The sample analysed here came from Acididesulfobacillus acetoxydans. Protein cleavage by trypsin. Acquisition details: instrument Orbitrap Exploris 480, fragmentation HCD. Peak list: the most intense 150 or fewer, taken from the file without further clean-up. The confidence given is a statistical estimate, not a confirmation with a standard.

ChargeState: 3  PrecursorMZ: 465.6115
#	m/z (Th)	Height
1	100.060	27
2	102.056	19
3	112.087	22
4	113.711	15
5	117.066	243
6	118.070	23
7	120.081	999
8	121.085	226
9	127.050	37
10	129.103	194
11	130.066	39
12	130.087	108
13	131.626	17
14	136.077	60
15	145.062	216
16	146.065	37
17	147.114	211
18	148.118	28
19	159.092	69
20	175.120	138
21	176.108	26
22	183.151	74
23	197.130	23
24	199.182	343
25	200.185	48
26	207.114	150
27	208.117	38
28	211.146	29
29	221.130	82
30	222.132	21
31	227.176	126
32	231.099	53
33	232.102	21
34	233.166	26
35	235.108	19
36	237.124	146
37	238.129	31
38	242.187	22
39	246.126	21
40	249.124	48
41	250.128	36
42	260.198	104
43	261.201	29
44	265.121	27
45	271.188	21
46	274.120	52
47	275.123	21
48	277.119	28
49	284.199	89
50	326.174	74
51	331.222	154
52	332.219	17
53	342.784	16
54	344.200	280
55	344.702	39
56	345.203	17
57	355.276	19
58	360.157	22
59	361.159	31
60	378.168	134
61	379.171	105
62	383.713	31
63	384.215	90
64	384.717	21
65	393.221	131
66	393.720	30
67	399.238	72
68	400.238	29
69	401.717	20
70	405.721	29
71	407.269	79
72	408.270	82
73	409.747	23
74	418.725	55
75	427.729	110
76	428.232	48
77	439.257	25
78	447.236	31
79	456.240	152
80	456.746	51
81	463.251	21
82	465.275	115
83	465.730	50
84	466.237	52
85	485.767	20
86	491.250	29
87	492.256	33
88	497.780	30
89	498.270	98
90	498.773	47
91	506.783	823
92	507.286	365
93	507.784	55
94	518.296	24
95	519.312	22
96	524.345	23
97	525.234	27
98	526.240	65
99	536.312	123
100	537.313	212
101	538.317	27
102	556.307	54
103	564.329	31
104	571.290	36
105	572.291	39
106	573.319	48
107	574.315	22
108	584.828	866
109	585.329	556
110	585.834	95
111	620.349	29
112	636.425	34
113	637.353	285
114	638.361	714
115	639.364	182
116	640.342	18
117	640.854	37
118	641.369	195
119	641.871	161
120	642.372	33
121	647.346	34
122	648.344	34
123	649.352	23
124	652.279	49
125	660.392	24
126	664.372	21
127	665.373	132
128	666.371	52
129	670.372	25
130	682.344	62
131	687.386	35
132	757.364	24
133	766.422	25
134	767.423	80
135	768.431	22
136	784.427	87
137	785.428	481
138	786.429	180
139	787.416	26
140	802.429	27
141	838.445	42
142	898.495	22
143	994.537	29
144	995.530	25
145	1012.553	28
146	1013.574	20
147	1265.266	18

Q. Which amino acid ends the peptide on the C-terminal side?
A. R, arginine.

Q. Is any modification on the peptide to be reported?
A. None to report.

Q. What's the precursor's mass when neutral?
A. First m/z − 1.00728, then × 3: 1393.813 Da.

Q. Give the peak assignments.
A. {"175.120": "y1 +R", "331.222": "y2 +R", "574.315": "y5 +GAD", "687.386": "y6 +L", "344.200": "y6²⁺", "802.429": "y7 +D", "401.717": "y7²⁺", "1012.553": "y9 +PI", "506.783": "y9²⁺", "556.307": "y10²⁺ +V", "584.828": "y11²⁺ +G", "641.369": "y12²⁺ +I", "227.176": "b2 +II", "284.199": "b3 +G", "670.372": "y6-NH3", "898.495": "y8-NH3", "994.537": "y9-H2O", "497.780": "y9-H2O²⁺", "498.270": "y9-NH3²⁺", "199.182": "a2", "326.174": "internal-PID", "439.257": "internal-PIDL", "112.087": "imm. R-NH3", "200.185": "a2 M+1", "344.702": "y6²⁺ M+1", "345.203": "y6²⁺ M+2", "498.773": "y9-NH3²⁺ M+1", "507.286": "y9²⁺ M+1", "507.784": "y9²⁺ M+2", "585.329": "y11²⁺ M+1", "585.834": "y11²⁺ M+2", "641.871": "y12²⁺ M+1", "642.372": "y12²⁺ M+2"}

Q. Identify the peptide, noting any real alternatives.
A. IIGVPIDLGADRR (0.99)